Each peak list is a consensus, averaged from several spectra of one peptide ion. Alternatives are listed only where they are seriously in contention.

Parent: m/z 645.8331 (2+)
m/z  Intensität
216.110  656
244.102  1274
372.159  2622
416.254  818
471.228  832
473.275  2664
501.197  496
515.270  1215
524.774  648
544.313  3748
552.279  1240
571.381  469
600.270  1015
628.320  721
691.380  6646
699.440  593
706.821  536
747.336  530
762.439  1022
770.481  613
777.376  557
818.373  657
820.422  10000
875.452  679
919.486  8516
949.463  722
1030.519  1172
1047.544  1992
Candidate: GWQVEFAGGALR
ID confidence: 99%
Modifications: none; Calculated mass: 1289.6517 Da; Order taken from the database: G1-W2, G9-R12
Annotation: 416.254 [y4] | 473.275 [y5] | 544.313 [y6] | 691.380 [y7] | 820.422 [y8] | 919.486 [y9] | 1047.544 [y10] | 244.102 [b2] | 372.159 [b3] | 471.228 [b4] | 600.270 [b5] | 747.336 [b6] | 818.373 [b7] | 1030.519 [y10-NH3] | 515.270 [y10-H2O²⁺] | 216.110 [a2]

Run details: The sample was obtained from Zea mays. Fragmentation | CID.